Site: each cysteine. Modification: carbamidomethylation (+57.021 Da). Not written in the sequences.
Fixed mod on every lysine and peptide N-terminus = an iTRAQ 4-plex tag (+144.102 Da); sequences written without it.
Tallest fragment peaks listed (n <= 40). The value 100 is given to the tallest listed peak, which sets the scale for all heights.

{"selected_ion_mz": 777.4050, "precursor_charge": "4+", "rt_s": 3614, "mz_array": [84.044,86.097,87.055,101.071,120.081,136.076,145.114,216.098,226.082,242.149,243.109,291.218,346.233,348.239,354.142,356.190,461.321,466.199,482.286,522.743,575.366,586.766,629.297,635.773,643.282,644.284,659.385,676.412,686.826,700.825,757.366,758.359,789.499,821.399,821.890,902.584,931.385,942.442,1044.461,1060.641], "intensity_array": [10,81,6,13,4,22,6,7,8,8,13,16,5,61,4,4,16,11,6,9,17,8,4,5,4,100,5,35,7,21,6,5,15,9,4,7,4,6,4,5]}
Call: TVHCCELQDILQNQYSALITNIGK
Certainty: 99%
Modified residues: only the fixed ones
Molecular formula: C128[13C]6H220N36[15N]2O42S2
Calculated mass: 3105.5831 Da
Precursor mass error: +2.5 ppm
Order not fixed by the main ion series: T1-H3, C4-E6, N13-Q14, S16-A17
Ion assignments: 644.284 [b9²⁺], 86.097 [imm. L/I], 348.239 [y2], 676.412 [y5], 136.076 [imm. Y], 700.825 [b10²⁺], 575.366 [y4], 461.321 [y3], 291.218 [y1], 789.499 [y6], 243.109 [int(QN)], 101.071 [imm. Q], 466.199 [b6²⁺], 84.044 [imm. E-H2O], 821.399 [b12²⁺], 522.743 [b7²⁺], 586.766 [b8²⁺], 242.149 [int(LQ)], 216.098 [int(TN)], 902.584 [y7], 757.366 [b11²⁺], 482.286 [b3], 87.055 [imm. N], 942.442 [b14²⁺], 659.385 [y5-NH3], 635.773 [b9-NH3²⁺], 1060.641 [y9], 931.385 [b6], 1044.461 [b7]

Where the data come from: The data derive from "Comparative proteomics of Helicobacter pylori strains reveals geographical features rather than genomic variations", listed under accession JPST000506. Sample conditions: organism: Helicobacter pylori. The digest was prepared with trypsin.